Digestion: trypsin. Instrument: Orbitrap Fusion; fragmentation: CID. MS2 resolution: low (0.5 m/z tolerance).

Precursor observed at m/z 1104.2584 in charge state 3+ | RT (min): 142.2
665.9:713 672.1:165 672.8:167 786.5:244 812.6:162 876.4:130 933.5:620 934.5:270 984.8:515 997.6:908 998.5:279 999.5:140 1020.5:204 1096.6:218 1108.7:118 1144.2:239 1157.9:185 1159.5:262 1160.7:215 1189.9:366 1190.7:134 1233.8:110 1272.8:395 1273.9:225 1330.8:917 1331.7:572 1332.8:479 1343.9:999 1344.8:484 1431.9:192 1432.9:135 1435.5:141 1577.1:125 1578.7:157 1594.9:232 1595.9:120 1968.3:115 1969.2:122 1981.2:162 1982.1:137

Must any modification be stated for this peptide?
Yes, modified as follows: a TMT 6/10/11-plex tag on the N-terminus, carbamidomethylation on C22 and a TMT 6/10/11-plex tag on K24.

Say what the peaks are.
y4: 812.6
y6: 997.6
y7: 1096.6
y8: 1233.8
y9: 1330.8
y9^2+: 665.9
y10: 1431.9
y11: 1594.9
y14^2+: 984.8
y15^2+: 1020.5
y18^2+: 1189.9
y22^2+: 1435.5
b5: 786.5
b6: 933.5
b9: 1272.8
b10: 1343.9
b15: 1981.2
b18^2+: 1157.9
b6 isotope: 934.5
y6 isotope: 998.5
b9 isotope: 1273.9
b10 isotope: 1344.8
y10 isotope: 1432.9
y11 isotope: 1595.9
b15 isotope: 1982.1

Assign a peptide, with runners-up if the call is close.
[+229.1629]-LVTENFPEIAPYIYTPHVGQYC[+57.0215]LK[+229.1629]
Match confidence: confident

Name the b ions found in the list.
b5, b6, b9, b10, b15 and b18.